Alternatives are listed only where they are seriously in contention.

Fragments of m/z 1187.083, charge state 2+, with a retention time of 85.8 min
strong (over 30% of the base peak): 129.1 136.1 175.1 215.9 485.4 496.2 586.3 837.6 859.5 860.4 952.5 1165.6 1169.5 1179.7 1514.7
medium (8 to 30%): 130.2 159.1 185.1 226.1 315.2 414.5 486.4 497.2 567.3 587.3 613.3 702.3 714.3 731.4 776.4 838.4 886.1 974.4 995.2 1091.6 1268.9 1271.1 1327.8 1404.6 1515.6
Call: AALETVDRLTESLDFTDYASR
Confidence: 90%
Also possible: nothing close
Formula: C102H161N27O38
Calculated monoisotopic mass: 2372.1496 Da
Intensity explained: 47%
Cleavages seen: 7 of 20
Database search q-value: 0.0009
Source protein: Serine/threonine-protein kinase mTOR (MTOR, P42345)
Residues: 1134-1154
Taxon: Homo sapiens
Interpreted peaks: y4 (496.2); y7 (859.5); y14 2+ (837.6); y1 (175.1); y7 13C (860.4); b14 (1514.7); immonium Y (136.1); b9-NH3 (952.5); b14 13C (1515.6); y3-H2O (315.2); y12 (1404.6); y17 2+ (995.2); y4 13C (497.2); y8 (974.4); b6-H2O (567.3); y15-H2O 2+ (886.1)

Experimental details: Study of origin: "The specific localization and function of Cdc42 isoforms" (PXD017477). The origin of the sample is Homo sapiens. The sample: strain: HEK; material: cell lysate; extract: GFP-Trap immunoprecipitation, on-bead trypsin/LysC digest; time: 2 days after transfection. Proteins were subjected to digestion with trypsin. The measurements used Orbitrap Fusion as the mass spectrometer and HCD for fragmentation. MS2 resolution: low (0.5 m/z tolerance).